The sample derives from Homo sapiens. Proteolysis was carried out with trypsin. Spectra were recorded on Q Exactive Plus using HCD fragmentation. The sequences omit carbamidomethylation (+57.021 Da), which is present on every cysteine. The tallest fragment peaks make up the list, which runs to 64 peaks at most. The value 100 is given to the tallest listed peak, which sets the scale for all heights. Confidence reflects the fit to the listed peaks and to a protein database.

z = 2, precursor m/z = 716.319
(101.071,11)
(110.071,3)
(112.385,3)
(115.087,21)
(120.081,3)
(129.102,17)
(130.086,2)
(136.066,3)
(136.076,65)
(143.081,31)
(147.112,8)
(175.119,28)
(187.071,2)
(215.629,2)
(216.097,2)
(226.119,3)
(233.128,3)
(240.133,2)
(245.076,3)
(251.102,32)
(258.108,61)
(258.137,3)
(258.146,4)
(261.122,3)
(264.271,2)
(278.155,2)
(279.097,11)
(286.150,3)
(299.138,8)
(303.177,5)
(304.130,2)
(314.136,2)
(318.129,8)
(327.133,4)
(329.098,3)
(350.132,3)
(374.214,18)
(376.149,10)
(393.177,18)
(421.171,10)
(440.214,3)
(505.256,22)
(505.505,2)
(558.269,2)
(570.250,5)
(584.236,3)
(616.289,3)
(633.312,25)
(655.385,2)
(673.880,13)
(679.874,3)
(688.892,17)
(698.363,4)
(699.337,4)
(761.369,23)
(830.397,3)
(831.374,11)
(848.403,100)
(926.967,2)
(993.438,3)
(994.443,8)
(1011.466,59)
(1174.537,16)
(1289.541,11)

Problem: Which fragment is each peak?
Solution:
m/z 175.12: y(1)
m/z 303.18: y(2)
m/z 374.21: y(3)
m/z 505.26: y(4)
m/z 633.31: y(5)
m/z 761.37: y(6)
m/z 848.40: y(7)
m/z 1011.47: y(8)
m/z 1174.54: y(9)
m/z 143.08: b(2)
m/z 258.11: b(3)
m/z 421.17: b(4)
m/z 584.24: b(5)
m/z 286.15: y(2)-17
m/z 616.29: y(5)-17
m/z 830.40: y(7)-18
m/z 831.37: y(7)-17
m/z 994.44: y(8)-17
m/z 115.09: a(2)
m/z 393.18: a(4)
m/z 187.07: internal AD
m/z 216.10: internal SQ
m/z 251.10: internal YS
m/z 279.10: internal DY
m/z 299.14: internal YY-28
m/z 327.13: internal YY
m/z 350.13: internal ADY
m/z 101.07: Q immonium
m/z 136.08: Y immonium

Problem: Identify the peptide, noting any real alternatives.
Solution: AADYYSQQMAQR
Assignment confidence: 99%

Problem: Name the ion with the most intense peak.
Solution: The ion observed at m/z 848.403 is y(7). It represents the last 7 residues (SQQMAQR), charge 1+.

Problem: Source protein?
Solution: Guanylate-binding protein 6 (GBP6, Q6ZN66), residues 330 to 341.